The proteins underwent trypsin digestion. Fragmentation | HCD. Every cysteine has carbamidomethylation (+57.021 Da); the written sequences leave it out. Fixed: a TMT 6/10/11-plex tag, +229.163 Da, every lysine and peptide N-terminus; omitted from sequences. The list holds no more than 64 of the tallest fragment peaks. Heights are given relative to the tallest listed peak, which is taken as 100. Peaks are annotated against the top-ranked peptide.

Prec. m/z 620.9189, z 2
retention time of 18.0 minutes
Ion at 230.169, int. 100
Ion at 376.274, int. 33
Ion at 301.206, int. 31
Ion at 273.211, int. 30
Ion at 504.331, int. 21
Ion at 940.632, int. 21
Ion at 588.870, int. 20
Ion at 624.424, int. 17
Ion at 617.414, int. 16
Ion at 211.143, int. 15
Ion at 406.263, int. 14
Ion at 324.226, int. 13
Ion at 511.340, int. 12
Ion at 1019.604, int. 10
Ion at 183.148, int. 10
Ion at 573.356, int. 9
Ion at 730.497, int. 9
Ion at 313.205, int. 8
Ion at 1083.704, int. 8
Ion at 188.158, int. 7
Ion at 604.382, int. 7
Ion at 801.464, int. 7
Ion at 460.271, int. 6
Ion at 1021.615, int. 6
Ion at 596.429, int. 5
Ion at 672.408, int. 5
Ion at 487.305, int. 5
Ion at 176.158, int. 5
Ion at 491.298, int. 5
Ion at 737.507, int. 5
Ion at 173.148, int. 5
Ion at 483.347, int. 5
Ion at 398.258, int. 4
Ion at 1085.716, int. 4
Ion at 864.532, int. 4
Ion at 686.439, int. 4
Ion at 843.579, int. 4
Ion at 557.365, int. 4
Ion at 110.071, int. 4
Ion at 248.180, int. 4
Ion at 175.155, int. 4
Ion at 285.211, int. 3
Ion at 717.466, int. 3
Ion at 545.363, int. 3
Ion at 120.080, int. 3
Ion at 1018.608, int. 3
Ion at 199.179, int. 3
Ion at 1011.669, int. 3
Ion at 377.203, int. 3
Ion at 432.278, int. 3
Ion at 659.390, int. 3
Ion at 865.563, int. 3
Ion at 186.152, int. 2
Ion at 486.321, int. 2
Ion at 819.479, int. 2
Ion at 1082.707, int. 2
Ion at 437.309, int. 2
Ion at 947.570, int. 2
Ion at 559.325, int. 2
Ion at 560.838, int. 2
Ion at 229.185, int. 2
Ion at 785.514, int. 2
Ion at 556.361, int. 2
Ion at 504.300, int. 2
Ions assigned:
| m/z | ion |
|---|---|
| 376.274 | y(1) +K |
| 504.331 | y(2) +Q |
| 617.414 | y(3) +I |
| 730.497 | y(4) +L |
| 843.579 | y(5) +L |
| 940.632 | y(6) +P |
| 301.206 | b(1) +A |
| 398.258 | b(2) +P |
| 511.340 | b(3) +L |
| 624.424 | b(4) +L |
| 737.507 | b(5) +I |
| 865.563 | b(6) +Q |
| 486.321 | y(2)-H2O |
| 487.305 | y(2)-NH3 |
| 273.211 | a(1) |
| 483.347 | a(3) |
| 596.429 | a(4) |
| 324.226 | internal PLL |
| 437.309 | internal PLLI |
| 230.169 | cleaved tag |
Rank 1: APLLIQK
Probability correct: 99%
Other contenders: nothing close
Modifications: only the fixed ones | Formula: C53[13C]8H107N11[15N]2O13 | Theoretical neutral mass: 1239.8320 Da | Explained intensity: 60% | Bonds covered: 6 of 6